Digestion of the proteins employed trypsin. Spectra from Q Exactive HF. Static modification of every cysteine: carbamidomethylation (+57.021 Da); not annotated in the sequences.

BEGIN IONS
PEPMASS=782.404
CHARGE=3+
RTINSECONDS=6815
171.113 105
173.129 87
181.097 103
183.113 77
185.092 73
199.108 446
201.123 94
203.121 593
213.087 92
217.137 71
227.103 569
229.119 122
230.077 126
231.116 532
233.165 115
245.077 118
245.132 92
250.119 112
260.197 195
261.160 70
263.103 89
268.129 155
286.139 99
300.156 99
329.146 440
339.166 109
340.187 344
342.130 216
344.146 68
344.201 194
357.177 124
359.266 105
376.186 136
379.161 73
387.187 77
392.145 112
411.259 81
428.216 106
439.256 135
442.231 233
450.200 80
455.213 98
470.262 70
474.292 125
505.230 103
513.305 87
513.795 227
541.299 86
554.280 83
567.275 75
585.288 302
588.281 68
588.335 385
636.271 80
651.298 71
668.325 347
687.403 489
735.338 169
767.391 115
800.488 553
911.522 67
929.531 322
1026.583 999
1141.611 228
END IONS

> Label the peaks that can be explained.
260.197 y2 | 359.266 y3 | 474.292 y4 | 588.335 y5 | 687.403 y6 | 800.488 y7 | 929.531 y8 | 1026.583 y9 | 513.795 y9 2+ | 1141.611 y10 | 231.116 b2 | 344.201 b3 | 735.338 b6 | 911.522 y8-H2O | 588.281 b5-H2O | 203.121 a2 | 171.113 internal-PT-CO | 181.097 internal-PT-H2O | 185.092 internal-DP-CO | 199.108 internal-PT | 201.123 internal-LD-CO | 213.087 internal-DP | 217.137 internal-ML-CO | 227.103 internal-EP | 229.119 internal-LD | 230.077 internal-ND | 233.165 internal-LF-CO | 245.077 internal-DE | 245.132 internal-ML | 261.160 internal-LF | 263.103 internal-FD | 268.129 internal-PTS-H2O | 286.139 internal-PTS | 300.156 internal-ALD | 329.146 internal-VND | 340.187 internal-PEL | 342.130 internal-DEP | 357.177 internal-PTSA | 376.186 internal-LFD | 387.187 internal-SALD | 392.145 internal-FDE | 428.216 internal-VNDV | 439.256 internal-PELV | 442.231 internal-LVND | 455.213 internal-LDPE | 470.262 internal-PTSAL | 505.230 internal-LFDE | 585.288 internal-PTSALD | 668.325 internal-PELVND

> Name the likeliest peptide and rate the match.
VMLFDEPTSALDPELVNDVLK, high

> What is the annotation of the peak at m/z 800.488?
m/z: 800.488 | Ion: y7 | Description: the last 7 residues (LVNDVLK), charge 1+

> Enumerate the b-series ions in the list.
b2, b3 and b6.

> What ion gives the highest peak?
The signal at m/z 1026.583 corresponds to y9, namely the last 9 residues (PELVNDVLK), charge 1+.

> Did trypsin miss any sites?
No missed sites.